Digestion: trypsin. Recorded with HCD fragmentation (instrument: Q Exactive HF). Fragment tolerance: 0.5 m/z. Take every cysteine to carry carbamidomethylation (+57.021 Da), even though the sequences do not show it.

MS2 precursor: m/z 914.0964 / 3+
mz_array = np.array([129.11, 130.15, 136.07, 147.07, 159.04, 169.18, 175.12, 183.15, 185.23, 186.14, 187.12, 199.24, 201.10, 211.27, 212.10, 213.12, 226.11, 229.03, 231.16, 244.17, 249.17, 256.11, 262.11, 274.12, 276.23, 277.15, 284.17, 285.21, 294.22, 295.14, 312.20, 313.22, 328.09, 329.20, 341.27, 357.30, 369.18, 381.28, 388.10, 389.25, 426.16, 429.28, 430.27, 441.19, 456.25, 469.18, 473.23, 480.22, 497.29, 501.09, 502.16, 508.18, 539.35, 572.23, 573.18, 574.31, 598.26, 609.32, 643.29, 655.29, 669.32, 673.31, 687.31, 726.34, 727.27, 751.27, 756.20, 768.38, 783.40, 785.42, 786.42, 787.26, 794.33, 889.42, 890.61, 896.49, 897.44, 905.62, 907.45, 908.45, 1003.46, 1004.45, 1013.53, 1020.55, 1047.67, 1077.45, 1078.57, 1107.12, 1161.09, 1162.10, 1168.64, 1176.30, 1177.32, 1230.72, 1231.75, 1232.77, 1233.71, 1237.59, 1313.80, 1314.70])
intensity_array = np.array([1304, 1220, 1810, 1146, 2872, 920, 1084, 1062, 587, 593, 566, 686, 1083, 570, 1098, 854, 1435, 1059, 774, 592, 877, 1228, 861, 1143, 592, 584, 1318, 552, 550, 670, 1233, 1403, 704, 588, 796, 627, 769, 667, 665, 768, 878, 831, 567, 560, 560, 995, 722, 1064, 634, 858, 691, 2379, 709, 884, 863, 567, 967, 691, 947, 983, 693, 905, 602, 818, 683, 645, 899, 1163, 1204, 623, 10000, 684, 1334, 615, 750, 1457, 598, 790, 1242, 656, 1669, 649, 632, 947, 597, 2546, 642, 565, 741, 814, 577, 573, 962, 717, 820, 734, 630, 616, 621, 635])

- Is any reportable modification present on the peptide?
  No modification to report.

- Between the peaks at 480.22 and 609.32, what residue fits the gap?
  Subtraction gives 129.10, which matches the residue mass of glutamate (E) (129.04).

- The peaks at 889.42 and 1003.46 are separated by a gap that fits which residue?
  Measured gap 114.04 versus residue mass 114.04: a match to asparagine (N).

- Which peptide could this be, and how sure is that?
  YLLQHAYNPVDWYPWGQEAFDK [confident]

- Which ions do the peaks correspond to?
  129.11 is y1-H2O; 136.07 is Imm-Y; 147.07 is y1; 159.04 is Imm-W; 244.17 is y2-H2O; 249.17 is a2; 262.11 is y2; 369.18 is y6^2+; 480.22 is y4; 539.35 is y9^2+; 609.32 is y5; 655.29 is b5; 726.34 is b6; 794.33 is y7; 889.42 is b7; 1003.46 is b8; 1004.45 is b8 M+1; 1077.45 is y9; 1078.57 is y9 M+1; 1314.70 is b11